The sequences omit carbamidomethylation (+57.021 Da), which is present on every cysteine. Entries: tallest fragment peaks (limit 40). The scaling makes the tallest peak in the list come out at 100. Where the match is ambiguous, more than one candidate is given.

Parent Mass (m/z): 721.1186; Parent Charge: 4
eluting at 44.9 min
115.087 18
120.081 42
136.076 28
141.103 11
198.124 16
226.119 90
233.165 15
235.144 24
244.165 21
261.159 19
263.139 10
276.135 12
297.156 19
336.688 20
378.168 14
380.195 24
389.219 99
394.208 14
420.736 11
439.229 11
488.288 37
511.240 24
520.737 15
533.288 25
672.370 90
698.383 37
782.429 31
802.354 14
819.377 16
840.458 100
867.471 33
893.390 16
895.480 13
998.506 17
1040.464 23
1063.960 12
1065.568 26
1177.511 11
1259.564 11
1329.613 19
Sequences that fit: {"IFQVPPGQMPNGNFFAAPQPAPGAAAASK": "probable, 90%"}
Precursor error: +2.5 ppm | Explained intensity: 66% | Cleavages seen: 8 of 28 | Protein match: DnaJ homolog subfamily C member 14 (DNAJC14, Q6Y2X3) | Protein positions: 650-678 | Precursor neutral mass: 2880.445 Da
Peak assignments: [(120.081, "Imm-F"), (198.124, "internal-PQ-CO"), (226.119, "internal-PQ"), (233.165, "a2"), (261.159, "b2"), (276.135, "internal-FQ"), (297.156, "internal-APQ"), (336.688, "y8^2"), (380.195, "internal-PPGQ"), (389.219, "b3"), (394.208, "internal-APQP"), (420.736, "y10^2"), (439.229, "internal-PGAAAA"), (488.288, "b4"), (533.288, "y12^2"), (672.370, "y8"), (840.458, "y10"), (867.471, "b8"), (998.506, "b9"), (1065.568, "y12")]

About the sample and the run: This sample is of Homo sapiens origin. Peptides were produced with trypsin as the protease. Note that fragmentation was by HCD.